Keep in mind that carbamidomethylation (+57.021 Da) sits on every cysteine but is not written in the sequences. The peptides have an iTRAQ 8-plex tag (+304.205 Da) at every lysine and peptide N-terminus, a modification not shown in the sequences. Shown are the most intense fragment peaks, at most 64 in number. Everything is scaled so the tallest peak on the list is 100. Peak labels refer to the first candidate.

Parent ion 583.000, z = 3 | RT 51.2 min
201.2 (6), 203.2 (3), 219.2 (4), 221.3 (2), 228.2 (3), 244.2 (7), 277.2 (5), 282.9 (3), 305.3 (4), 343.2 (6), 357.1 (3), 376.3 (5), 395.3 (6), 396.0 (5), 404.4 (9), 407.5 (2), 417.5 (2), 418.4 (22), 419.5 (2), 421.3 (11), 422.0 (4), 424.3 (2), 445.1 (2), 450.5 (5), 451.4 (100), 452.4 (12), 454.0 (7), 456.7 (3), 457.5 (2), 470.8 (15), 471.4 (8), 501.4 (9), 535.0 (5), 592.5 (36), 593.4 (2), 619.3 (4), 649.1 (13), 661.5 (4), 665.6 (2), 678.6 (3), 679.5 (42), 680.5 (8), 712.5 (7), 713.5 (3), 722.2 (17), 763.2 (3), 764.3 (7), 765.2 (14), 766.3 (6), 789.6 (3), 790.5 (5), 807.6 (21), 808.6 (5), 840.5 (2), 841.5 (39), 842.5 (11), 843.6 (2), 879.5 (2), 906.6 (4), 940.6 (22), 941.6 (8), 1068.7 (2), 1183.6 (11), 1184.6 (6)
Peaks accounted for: 451.4 y1 +K; 282.9 y2++ +L; 679.5 y3 +D; 807.6 y4 +Q; 404.4 y4++; 906.6 y5 +V; 454.0 y5++; 665.6 y8++ +M[Oxidation]FE; 418.4 b1 +I; 712.5 b3 +M[Oxidation]F; 841.5 b4 +E; 421.3 b4++; 940.6 b5 +V; 470.8 b5++; 1068.7 b6 +Q; 535.0 b6++; 1183.6 b7 +D; 649.1 b8++ +L; 661.5 y3-H2O; 789.6 y4-H2O; 790.5 y4-NH3; 419.5 b1 iso1; 452.4 y1 iso1; 680.5 y3 iso1; 713.5 b3 iso1; 808.6 y4 iso1; 842.5 b4 iso1; 941.6 b5 iso1; 1184.6 b7 iso1
Interpretation: IM[Oxidation]FEVQDLK
P(correct): 99%
PTMs: oxidation on M2; Monoisotopic mass: 1745.9847 Da; Bond coverage: 7 of 8; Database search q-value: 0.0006; Order not fixed by the main ion series: M2-F3

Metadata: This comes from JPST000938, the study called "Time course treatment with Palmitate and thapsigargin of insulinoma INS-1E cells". Source species: Rattus rattus. Recorded for this sample: material: INS-1E insulinoma cells; strain: INS-1E. Enzyme used for proteolysis: trypsin. Mass spectrometer LTQ Orbitrap Velos, fragmentation CID. Fragment masses are of low resolution, good to about 0.5 m/z.